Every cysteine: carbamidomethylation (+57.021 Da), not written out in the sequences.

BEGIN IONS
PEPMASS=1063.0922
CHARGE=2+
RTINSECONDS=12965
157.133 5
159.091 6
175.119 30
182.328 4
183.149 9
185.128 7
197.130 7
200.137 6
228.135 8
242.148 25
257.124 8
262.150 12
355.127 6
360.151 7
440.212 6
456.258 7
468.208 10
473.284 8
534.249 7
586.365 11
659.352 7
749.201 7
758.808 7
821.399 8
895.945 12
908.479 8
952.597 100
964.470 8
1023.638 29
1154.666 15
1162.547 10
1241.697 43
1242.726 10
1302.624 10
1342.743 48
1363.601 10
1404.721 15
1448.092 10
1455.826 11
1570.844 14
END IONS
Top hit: LALQQDLTSMAPGLVIQAVR with an M+1 precursor 50%; or LALQQ[Deamidated]DLTSMAPGLVIQAVR 20%; or LALQ[Deamidated]QDLTSMAPGLVIQAVR 15%
Organism: Homo sapiens; Measured neutral mass: 2124.170 Da (M+1 peak)
Fragment annotation, assuming the first: y9 = 952.597 | y13 = 1342.743 | y12 = 1241.697 | y1 = 175.119 | y10 = 1023.638 | int LQ = 242.148 | y11 = 1154.666 | y15 = 1570.844 | y5 = 586.365 | y14 = 1455.826 | int QQ = 257.124 | y4 = 473.284 | y4-NH3 = 456.258 | b2 = 185.128 | a2 = 157.133

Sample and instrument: The sample under study is from Homo sapiens. Experimental condition: material: colon mucosa biopsy; clinical group: rheumatoid arthritis, gastrointestinal healthy; method: label-free LC-MS/MS, Q Exactive Plus, positive DDA. Peptides were generated by digestion with trypsin. The fragmentation method was HCD.